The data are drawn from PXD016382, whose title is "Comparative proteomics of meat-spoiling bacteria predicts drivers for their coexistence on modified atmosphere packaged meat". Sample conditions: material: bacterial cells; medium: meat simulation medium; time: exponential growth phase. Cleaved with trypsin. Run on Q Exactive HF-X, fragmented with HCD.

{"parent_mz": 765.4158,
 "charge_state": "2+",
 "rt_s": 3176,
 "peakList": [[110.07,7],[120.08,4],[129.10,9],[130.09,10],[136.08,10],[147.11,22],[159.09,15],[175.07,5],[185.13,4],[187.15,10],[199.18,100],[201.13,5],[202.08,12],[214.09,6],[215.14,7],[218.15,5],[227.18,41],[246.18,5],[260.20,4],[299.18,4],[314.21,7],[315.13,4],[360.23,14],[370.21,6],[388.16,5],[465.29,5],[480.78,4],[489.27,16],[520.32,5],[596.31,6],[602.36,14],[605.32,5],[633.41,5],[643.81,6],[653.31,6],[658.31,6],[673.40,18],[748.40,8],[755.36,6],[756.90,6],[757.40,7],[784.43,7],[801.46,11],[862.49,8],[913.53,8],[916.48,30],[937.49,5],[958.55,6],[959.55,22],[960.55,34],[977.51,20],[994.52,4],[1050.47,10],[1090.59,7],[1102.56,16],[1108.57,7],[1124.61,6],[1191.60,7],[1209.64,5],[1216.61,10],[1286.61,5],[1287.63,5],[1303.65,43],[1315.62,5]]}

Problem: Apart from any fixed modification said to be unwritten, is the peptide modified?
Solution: Modifications to report: none.

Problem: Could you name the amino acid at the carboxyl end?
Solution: Lysine, written K.

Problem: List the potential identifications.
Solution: IISNWDQALENVK
Posterior probability: 0.90

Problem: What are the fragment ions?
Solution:
147.11 → y1
246.18 → y2
360.23 → y3
489.27 → y4
602.36 → y5
673.40 → y6
801.46 → y7
916.48 → y8
1102.56 → y9
1216.61 → y10
1303.65 → y11
227.18 → b2
314.21 → b3
129.10 → y1-H2O
130.09 → y1-NH3
784.43 → y7-NH3
1286.61 → y11-NH3
643.81 → y11-NH3++
199.18 → a2
756.90 → prec-NH3++
185.13 → int(AL)
201.13 → int(IS)
202.08 → int(SN)
315.13 → int(DQA)
159.09 → imm. W
757.40 → prec-NH3++ iso1
1287.63 → y11-NH3 iso1